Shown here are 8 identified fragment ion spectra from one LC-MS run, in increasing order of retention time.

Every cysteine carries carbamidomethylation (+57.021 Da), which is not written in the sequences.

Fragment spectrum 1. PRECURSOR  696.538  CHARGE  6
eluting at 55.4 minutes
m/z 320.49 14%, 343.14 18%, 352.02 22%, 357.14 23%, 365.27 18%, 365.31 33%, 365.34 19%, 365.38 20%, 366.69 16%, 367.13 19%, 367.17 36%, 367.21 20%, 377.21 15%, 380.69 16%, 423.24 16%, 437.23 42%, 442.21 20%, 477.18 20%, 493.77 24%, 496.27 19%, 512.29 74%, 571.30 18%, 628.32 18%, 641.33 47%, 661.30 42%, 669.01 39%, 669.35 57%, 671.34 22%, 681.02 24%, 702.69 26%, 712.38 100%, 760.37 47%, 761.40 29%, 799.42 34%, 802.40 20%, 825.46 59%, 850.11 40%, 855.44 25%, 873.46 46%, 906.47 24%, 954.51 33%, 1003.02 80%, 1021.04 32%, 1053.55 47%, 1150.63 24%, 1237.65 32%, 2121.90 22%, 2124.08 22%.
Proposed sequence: ALSDHHVLLEGTLLKPNMVTPGSDSPKVSPEVIAEHTVR [fairly high, 90%]
Interpreted peaks: 712.38 [y6], 1003.02 [y19²⁺], 512.29 [y4], 825.46 [y7], 669.35 [y19³⁺ iso1], 1053.55 [y20²⁺], 760.37 [b7], 641.33 [y5], 873.46 [b8], 661.30 [b6], 437.23 [b8²⁺], 669.01 [y19³⁺], 954.51 [y18²⁺], 1237.65 [y11], 702.69 [y20³⁺], 855.44 [b8-H2O], 1150.63 [y10], 493.77 [b9²⁺], 357.14 [int. PGSD], 442.21 [int. PNMV], 477.18 [int. SDHH], 343.14 [int. PNM], 628.32 [b12-H2O²⁺], 380.69 [b7²⁺]

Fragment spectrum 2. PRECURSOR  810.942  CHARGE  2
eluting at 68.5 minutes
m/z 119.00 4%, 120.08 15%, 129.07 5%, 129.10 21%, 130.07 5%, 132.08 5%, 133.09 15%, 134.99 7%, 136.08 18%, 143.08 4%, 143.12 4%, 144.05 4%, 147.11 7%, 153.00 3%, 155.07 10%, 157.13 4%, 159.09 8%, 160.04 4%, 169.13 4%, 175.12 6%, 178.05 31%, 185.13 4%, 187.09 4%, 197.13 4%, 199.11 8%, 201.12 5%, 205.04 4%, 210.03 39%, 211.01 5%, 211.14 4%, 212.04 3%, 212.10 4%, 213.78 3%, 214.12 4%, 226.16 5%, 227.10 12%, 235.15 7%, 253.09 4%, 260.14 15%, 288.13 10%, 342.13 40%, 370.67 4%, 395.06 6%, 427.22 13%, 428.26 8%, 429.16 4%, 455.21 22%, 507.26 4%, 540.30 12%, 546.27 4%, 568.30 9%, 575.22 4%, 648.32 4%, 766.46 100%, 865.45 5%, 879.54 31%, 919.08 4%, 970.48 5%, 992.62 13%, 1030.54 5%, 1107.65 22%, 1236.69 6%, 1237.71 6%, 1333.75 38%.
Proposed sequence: TWPEDILPLQPVGR [high, 99%]
Interpreted peaks: 766.46 [y7], 342.13 [int. PED], 1333.75 [y12], 879.54 [y8], 455.21 [int. PEDI], 1107.65 [y10], 260.14 [a2], 992.62 [y9], 288.13 [b2], 568.30 [int. PEDIL], 159.09 [imm W], 428.26 [y4], 175.12 [y1], 1236.69 [y11]

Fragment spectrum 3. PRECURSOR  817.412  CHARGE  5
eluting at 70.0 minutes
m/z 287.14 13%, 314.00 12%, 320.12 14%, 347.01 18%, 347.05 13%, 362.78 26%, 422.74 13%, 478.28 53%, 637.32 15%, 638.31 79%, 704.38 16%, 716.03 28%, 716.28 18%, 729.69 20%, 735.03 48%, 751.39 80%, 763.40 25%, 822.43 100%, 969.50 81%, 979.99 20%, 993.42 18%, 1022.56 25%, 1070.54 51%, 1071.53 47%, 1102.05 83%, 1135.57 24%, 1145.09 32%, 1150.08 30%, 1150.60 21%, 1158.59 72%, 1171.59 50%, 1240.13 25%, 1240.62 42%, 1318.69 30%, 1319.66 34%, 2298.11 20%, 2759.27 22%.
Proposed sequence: MITSKDHASVQLNIGHLDANGLYTGQFTTFALCGFVR [fairly high, 90%]
Interpreted peaks: 822.43 [y7], 1102.05 [b21²⁺], 969.50 [y8], 751.39 [y6], 638.31 [y5], 1158.59 [b22²⁺], 478.28 [y4], 1070.54 [b10], 1171.59 [y10], 735.03 [b21³⁺], 1150.08 [b22-NH3²⁺], 716.03 [b20³⁺], 1240.13 [b23²⁺]

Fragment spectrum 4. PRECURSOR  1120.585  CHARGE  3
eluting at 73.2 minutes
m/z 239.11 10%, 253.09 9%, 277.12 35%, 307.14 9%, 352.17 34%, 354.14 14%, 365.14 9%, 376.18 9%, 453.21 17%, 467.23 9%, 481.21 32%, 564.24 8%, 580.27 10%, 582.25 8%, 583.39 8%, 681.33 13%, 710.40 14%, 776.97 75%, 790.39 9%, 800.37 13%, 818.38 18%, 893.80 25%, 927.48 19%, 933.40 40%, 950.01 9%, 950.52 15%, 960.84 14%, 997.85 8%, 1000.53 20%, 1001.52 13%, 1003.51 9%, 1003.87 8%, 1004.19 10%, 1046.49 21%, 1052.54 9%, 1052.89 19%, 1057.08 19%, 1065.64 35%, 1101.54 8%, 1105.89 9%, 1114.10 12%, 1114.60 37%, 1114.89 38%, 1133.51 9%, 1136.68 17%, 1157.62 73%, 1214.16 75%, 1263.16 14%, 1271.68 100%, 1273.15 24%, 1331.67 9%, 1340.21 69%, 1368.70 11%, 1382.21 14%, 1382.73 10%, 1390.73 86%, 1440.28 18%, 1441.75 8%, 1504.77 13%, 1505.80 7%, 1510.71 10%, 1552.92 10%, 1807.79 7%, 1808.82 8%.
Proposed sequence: GFFEVTHDISNLTCADFLRAPGVQTPVIVR [fairly high, 90%]
Interpreted peaks: 1271.68 [y23²⁺], 1390.73 [y25²⁺], 1214.16 [y22²⁺], 776.97 [y14²⁺], 1157.62 [y21²⁺], 1340.21 [y24²⁺], 933.40 [b8], 1114.89 [parent-NH3³⁺], 1065.64 [y10], 277.12 [int. FE], 352.17 [b3], 481.21 [b4], 1046.49 [b9], 1000.53 [y18²⁺], 1057.08 [y19²⁺], 818.38 [b7], 1440.28 [y26²⁺], 1136.68 [y11], 453.21 [a4], 950.52 [y17²⁺ iso1], 354.14 [int. THD], 1263.16 [y23-NH3²⁺], 1382.21 [y25-NH3²⁺], 800.37 [b7-H2O], 1504.77 [y27²⁺], 681.33 [b6], 1114.10 [y20²⁺], 239.11 [int. TH], 580.27 [b5], 1552.92 [y14], 1052.54 [y28³⁺], 253.09 [int. HD], 467.23 [int. EVTH], 1331.67 [y24-NH3²⁺], 1133.51 [b10], 790.39 [a7], 376.18 [int. FEV], 950.01 [y17²⁺], 583.39 [y5], 1807.79 [b16]

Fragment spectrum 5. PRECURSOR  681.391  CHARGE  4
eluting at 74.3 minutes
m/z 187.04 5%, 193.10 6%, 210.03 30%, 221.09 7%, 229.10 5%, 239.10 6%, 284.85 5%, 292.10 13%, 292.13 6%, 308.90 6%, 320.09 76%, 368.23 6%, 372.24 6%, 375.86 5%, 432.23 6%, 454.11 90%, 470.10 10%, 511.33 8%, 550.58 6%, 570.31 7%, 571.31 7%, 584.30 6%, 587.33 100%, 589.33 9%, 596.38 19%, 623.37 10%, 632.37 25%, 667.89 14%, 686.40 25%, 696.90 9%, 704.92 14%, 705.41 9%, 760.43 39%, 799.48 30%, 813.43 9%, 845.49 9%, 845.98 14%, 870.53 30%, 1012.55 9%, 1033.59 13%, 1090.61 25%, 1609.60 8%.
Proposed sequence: [Acetyl]-AKEPVRVLVTGAAGQIGYALVPMIAR [fairly high, 90%]
Interpreted peaks: 587.33 [y5], 760.43 [b15²⁺], 799.48 [y7], 870.53 [y8], 686.40 [y6], 1090.61 [y10], 632.37 [b12²⁺], 667.89 [b13²⁺], 1033.59 [y9], 623.37 [b12-H2O²⁺], 845.49 [b17²⁺], 705.41 [b6-H2O], 570.31 [y5-NH3], 221.09 [int. GY], 193.10 [int. GY-CO], 292.13 [int. GYA], 229.10 [int. PM]

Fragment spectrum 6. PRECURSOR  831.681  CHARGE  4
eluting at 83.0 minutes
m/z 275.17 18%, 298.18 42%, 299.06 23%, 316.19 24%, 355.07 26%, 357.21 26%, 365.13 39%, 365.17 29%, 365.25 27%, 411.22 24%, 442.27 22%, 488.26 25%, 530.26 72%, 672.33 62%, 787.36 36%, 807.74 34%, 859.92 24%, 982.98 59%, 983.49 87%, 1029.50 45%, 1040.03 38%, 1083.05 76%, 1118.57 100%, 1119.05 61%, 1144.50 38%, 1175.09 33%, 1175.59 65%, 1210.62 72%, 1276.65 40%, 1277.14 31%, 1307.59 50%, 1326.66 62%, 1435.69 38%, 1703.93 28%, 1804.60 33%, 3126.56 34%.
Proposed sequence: TTLTAALTMALASIGSSVAKKYDEIDAAPEER [fairly high, 90%]
Interpreted peaks: 1118.57 [y21²⁺], 983.49 [y18²⁺ iso1], 1083.05 [y20²⁺], 1210.62 [y23²⁺], 530.26 [y4], 1175.59 [y22²⁺ iso1], 672.33 [y6], 1326.66 [y25²⁺], 982.98 [y18²⁺], 1307.59 [y11], 1029.50 [y9], 298.18 [b3-H2O], 1144.50 [y10], 1435.69 [y12], 787.36 [y7], 1175.09 [y22²⁺], 357.21 [int. LTAA], 316.19 [b3]

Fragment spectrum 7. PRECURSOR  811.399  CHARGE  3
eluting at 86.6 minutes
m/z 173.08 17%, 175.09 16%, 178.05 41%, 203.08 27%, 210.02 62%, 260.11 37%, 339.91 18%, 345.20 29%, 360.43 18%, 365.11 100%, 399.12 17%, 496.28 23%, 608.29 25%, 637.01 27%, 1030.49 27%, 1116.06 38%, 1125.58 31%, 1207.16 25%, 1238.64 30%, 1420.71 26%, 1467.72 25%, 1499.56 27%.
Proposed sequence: AMGIMNSFINDIFEKLASESSK [fairly high, 90%]
Interpreted peaks: 260.11 [b3], 1125.58 [y10], 1238.64 [y11], 1030.49 [y18²⁺], 203.08 [b2], 608.29 [y6], 1467.72 [y13], 175.09 [a2]

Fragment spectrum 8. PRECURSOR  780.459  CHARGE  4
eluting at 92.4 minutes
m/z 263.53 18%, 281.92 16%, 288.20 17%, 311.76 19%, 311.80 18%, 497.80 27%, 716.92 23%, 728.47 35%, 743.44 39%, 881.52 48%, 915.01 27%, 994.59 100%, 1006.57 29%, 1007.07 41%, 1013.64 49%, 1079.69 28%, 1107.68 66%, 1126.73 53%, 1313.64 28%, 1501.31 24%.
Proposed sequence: TTQLRAPLLIIAEDVTGEALATLVVNKLR [fairly high, 90%]
Interpreted peaks: 994.59 [b9], 1107.68 [b10], 1126.73 [y10], 1013.64 [y9], 881.52 [b8], 1007.07 [y19²⁺ iso1], 728.47 [y6], 1006.57 [y19²⁺], 1079.69 [a10], 497.80 [b9²⁺], 288.20 [y2]

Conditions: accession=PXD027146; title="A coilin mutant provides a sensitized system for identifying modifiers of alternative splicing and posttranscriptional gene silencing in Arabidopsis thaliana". This one is from Arabidopsis thaliana. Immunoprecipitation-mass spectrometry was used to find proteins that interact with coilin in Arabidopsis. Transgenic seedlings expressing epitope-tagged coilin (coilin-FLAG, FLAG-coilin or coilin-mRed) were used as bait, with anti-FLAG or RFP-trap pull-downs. Sample conditions: strain: Col-0; material: seedlings; time: 2 weeks old. Protein cleavage by trypsin. Acquired on Q Exactive with HCD.